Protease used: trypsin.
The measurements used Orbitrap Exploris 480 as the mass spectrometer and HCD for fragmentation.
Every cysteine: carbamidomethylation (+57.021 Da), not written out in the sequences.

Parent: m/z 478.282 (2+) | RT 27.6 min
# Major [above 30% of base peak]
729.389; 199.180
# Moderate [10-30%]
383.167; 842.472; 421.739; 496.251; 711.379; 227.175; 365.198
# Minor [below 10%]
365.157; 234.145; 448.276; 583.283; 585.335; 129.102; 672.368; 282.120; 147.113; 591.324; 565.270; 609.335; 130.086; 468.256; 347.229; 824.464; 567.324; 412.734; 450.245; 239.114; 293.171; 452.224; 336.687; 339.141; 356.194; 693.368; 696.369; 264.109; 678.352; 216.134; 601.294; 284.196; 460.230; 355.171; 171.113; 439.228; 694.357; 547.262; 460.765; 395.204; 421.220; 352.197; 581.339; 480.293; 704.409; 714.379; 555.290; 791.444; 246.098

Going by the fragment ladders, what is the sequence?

The 2+ precursor at m/z 478.282 corresponds to a neutral mass of 954.549 Da.

From the C-terminus, the y series, with water plus one proton (19.018) as its origin:
y1 147.113: +128.095 = K
y2 234.145: +87.032 = S
y3 347.229: +113.084 = L/I
y4 448.276: +101.047 = T
y5 585.335: +137.059 = H
y6 672.368: +87.033 = S
y7 729.389: +57.021 = G
y8 842.472: +113.083 = L/I
Spacing between the final y ion and MH+: 113.08 = L/I

From a start of one proton (1.007), the b ions read from the N-terminal end:
b2 227.175: +226.168 = possibly L/I + L/I
b3 284.196: +57.021 = G
b ion 609.335: +325.139 = residues not identified by this step
Between the last b ion and the whole peptide (MH+ - H2O): 328.21 = residues not identified by this step

The matched sequence, LIGSHTISK, has a theoretical mass of 954.550 Da. Telling L from I takes more than these masses.

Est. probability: 99%
Peak assignments: {"y1-H2O+": 129.102, "y1-NH3+": 130.086, "y1+": 147.113, "internal IG": 171.113, "a2+": 199.180, "y2-H2O+": 216.134, "b2+": 227.175, "y2+": 234.145, "internal HT": 239.114, "internal GSH-H2O": 264.109, "internal GSH": 282.120, "b3+": 284.196, "y5++": 293.171, "y6++": 336.687, "y3+": 347.229, "internal HTI": 352.197, "y7-H2O++": 356.194, "y7++": 365.198, "internal GSHT": 383.167, "internal IGSH": 395.204, "y8-H2O++": 412.734, "y8++": 421.739, "internal SHTI": 439.228, "y4+": 448.276, "y5-H2O+": 567.324, "a6+": 581.339, "y5+": 585.335, "b6-H2O+": 591.324, "b6+": 609.335, "y6+": 672.368, "b7-H2O+": 704.409, "y7-H2O+": 711.379, "y7+": 729.389, "b8-H2O+": 791.444, "y8-H2O+": 824.464, "y8+": 842.472}